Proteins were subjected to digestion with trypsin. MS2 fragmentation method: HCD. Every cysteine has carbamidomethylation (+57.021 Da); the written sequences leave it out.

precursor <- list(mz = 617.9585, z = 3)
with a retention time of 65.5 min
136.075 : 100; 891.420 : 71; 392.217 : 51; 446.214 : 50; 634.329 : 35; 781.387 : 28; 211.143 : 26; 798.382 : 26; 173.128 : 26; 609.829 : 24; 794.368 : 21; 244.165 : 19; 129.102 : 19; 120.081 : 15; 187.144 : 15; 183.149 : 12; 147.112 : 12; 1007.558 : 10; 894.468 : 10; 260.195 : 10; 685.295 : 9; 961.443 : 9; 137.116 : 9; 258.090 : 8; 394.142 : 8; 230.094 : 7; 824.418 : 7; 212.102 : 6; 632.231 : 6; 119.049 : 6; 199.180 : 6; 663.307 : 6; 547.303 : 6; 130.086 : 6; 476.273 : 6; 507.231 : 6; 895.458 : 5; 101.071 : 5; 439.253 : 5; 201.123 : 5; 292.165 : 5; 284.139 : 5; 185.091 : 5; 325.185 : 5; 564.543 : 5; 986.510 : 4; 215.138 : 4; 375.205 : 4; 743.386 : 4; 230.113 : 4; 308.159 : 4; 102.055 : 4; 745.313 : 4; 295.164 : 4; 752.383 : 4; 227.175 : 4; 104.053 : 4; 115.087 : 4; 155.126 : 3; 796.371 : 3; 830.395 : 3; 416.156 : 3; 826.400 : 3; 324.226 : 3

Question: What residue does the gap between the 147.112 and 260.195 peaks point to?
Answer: For a gap of 113.083, the match is leucine or isoleucine (L/I), with residue mass 113.084.

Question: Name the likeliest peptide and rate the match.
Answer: YKFMDLYPCSASELK (near certain)

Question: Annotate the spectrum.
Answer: 102.055 imm E, 104.053 imm M, 120.081 imm F, 129.102 y1-H2O, 130.086 y1-NH3, 136.075 imm Y, 147.112 y1, 230.094 internal PC-CO, 258.090 internal PC, 260.195 y2, 292.165 b2, 394.142 internal FMD, 416.156 internal PCSA, 446.214 y8++, 476.273 y4, 547.303 y5, 632.231 internal PCSASE, 685.295 b5, 794.368 y7, 798.382 b6, 891.420 y8, 961.443 b7